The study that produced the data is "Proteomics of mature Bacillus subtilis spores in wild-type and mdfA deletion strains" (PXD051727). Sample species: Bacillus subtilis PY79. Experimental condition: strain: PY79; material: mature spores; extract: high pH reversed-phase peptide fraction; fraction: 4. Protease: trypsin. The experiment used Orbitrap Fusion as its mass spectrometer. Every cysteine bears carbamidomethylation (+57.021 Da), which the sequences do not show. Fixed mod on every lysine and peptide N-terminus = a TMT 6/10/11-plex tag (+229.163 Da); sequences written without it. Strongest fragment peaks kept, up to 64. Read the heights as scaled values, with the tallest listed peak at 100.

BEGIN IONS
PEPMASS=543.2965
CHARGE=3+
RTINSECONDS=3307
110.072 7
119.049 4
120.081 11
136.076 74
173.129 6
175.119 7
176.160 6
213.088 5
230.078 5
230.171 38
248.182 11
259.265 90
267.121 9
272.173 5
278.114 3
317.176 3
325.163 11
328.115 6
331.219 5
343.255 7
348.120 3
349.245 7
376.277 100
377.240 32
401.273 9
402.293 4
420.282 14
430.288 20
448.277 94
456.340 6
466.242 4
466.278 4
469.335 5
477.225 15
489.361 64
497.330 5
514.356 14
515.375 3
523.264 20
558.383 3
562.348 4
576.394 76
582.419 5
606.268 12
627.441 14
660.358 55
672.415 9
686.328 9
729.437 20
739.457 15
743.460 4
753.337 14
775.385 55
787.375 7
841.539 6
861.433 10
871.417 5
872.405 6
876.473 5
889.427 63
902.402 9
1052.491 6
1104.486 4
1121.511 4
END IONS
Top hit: FAPDDNYSIK
Confidence in the match: almost certain, 99%
Not ruled out: n/a
Error: +1.1 ppm
Matched intensity: 65%
Residues whose order the peaks leave open: P3-D4
Marked peaks: 120.081 is immonium F | 136.076 is immonium Y | 213.088 is int. PD | 230.078 is int. DN | 230.171 is whole tag | 278.114 is int. NY | 328.115 is int. PDD | 349.245 is a1 | 376.277 is y1 | 377.240 is b1 | 420.282 is a2 | 448.277 is b2 | 489.361 is y2 | 558.383 is y3-H2O | 576.394 is y3 | 660.358 is b4 | 739.457 is y4 | 775.385 is b5 | 861.433 is a6 | 871.417 is b6-H2O | 872.405 is b6-NH3 | 889.427 is b6 | 1052.491 is b7 | 1121.511 is b8-H2O